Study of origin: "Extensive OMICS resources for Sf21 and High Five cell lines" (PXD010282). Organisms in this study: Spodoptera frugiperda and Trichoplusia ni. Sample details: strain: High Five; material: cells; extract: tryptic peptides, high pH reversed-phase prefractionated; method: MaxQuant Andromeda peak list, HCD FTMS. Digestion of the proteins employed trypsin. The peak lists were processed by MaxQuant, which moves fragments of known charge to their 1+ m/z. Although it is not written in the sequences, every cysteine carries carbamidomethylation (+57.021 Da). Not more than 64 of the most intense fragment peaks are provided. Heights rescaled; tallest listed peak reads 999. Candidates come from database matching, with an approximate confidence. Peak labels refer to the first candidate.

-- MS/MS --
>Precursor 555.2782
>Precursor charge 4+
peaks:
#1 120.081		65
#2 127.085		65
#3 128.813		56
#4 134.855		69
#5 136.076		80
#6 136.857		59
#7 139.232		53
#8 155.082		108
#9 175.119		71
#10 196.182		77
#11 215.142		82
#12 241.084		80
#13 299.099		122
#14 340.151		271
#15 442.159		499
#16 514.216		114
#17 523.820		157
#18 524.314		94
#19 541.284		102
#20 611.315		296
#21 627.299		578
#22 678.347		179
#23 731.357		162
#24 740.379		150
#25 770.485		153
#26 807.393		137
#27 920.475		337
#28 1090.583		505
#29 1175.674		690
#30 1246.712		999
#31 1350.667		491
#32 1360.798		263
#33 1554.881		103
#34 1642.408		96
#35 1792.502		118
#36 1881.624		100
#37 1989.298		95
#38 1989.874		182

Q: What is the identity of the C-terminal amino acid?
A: Arginine, i.e. R.

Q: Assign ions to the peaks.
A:
175.119: y1 +R
541.284: y4 +QHT
678.347: y5 +H
807.393: y6 +E
920.475: y7 +L
1090.583: y9 +GL
611.315: y10 2+ +M
1350.667: y11 +E
514.216: b5
627.299: b6 +I
740.379: b7 +L
731.357: y12-NH3 2+

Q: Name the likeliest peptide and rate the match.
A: APSEEILQEMGLLEHQHTR
Estimated probability: 99%

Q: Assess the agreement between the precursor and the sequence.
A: Referenced to the computed m/z of 555.2785, the error is -0.5 ppm.